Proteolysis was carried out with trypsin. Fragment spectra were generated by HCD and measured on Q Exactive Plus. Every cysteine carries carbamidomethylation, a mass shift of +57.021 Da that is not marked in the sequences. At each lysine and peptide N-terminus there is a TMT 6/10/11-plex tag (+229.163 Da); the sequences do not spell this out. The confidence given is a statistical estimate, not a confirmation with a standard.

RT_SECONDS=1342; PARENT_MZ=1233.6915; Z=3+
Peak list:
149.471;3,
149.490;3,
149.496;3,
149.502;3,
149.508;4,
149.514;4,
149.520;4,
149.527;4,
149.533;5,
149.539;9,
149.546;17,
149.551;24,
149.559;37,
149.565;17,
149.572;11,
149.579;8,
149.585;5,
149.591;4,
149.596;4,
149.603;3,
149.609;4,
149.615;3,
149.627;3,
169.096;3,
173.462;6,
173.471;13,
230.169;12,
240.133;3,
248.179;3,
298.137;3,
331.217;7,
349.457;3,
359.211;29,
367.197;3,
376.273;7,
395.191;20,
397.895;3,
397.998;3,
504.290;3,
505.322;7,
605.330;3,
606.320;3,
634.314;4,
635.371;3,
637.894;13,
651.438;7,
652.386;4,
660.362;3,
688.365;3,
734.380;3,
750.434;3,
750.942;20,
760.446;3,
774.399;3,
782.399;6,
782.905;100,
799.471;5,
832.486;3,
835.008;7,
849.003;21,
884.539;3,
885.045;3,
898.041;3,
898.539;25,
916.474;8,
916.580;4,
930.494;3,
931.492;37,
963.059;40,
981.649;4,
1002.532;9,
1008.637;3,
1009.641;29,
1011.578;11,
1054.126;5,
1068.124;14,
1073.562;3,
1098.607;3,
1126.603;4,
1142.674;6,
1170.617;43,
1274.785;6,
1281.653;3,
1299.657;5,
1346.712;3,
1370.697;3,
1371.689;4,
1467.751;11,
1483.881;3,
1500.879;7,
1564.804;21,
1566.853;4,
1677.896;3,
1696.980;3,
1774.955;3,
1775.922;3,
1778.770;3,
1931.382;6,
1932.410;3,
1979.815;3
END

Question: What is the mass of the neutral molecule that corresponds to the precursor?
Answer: 3698.053 Da, which is the difference m/z − 1.00728 multiplied by 3.

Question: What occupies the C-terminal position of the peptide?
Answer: K (lysine).

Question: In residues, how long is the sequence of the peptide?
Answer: 29 residues long.

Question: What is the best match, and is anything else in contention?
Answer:
#1 EPPVKPPAPEPVVEPLPPAEPAAPAEEEK (prob. 99%)

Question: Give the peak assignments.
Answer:
376.273  y1+
505.322  y2+
931.492  y6+
1002.532  y7+
1073.562  y8+
1170.617  y9+
1299.657  y10+
1370.697  y11+
1467.751  y12+
734.380  y12++
1564.804  y13+
782.905  y13++
1677.896  y14+
1774.955  y15+
359.211  b1+
652.386  b4+
1009.641  b5+
1274.785  b8+
637.894  b8++
1500.879  b10+
750.942  b10++
799.471  b11++
849.003  b12++
898.539  b13++
963.059  b14++
1011.578  b15++
1068.124  b16++
1281.653  y10-H2O+
774.399  y13-NH3++
331.217  a1+
981.649  a5+
169.096  int PA
240.133  int PAA
298.137  int APE
395.191  int PAPE
605.330  int PLPPAE
635.371  int PVVEPL
651.438  int PPVK
230.169  tag ion
1371.689  y11+ isotope

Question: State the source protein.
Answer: RNA polymerase II degradation factor 1 (CTHT_0035110, G0S6P4, Chaetomium thermophilum), residues 255 to 283.